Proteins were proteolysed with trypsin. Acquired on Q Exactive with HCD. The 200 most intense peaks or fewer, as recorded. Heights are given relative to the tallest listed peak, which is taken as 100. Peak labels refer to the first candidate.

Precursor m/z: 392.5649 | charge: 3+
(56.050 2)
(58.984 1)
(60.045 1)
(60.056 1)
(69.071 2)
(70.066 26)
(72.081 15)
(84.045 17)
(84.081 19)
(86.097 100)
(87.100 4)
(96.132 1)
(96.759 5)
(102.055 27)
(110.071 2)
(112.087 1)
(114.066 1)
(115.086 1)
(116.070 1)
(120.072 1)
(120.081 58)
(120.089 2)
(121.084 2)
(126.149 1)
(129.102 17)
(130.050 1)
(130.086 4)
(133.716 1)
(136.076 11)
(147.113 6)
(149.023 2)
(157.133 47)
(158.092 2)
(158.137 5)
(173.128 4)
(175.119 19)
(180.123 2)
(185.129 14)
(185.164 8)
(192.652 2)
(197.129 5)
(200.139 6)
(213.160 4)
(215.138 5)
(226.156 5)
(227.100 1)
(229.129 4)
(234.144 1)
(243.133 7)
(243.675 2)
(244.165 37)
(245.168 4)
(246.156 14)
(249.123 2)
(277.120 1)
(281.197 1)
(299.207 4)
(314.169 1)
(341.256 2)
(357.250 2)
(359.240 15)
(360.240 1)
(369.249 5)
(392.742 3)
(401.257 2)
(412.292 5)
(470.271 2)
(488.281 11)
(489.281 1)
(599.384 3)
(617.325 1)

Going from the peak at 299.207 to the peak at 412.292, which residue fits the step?
The observed gap, 113.085, agrees with the residue mass of leucine or isoleucine (L/I), 113.084.

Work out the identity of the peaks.
175.119 -> y1, 246.156 -> y2, 359.240 -> y3, 180.123 -> y3^2, 488.281 -> y4, 617.325 -> y5, 200.139 -> b2, 299.207 -> b3, 412.292 -> b4, 158.092 -> y1-NH3, 229.129 -> y2-NH3, 470.271 -> y4-H2O, 281.197 -> b3-H2O, 157.133 -> LA-CO internal, 185.129 -> LA internal, 185.164 -> VI-CO internal, 213.160 -> VI internal, 215.138 -> EL-CO internal, 243.133 -> EL internal, 249.123 -> FE-CO internal, 277.120 -> FE internal, 314.169 -> ELA internal, 341.256 -> KVI internal, 72.081 -> immonium V, 84.045 -> immonium E-H2O, 84.081 -> immonium K-NH3, 86.097 -> immonium L/I, 102.055 -> immonium E, 112.087 -> immonium R-NH3, 120.081 -> immonium F, 87.100 -> immonium L/I isotope, 121.084 -> immonium F isotope, 158.137 -> LA-CO internal isotope, 360.240 -> y3 isotope, 489.281 -> y4 isotope

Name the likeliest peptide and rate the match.
AKVIFEELAR 99%

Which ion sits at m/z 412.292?
The annotation at m/z 412.292 is b4, which stands for the first 4 residues (AKVI), charge 1+.

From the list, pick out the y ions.
y1, y2, y3, y4 and y5.

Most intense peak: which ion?
The ion immonium L/I accounts for m/z 86.097: the immonium ion of leucine or isoleucine.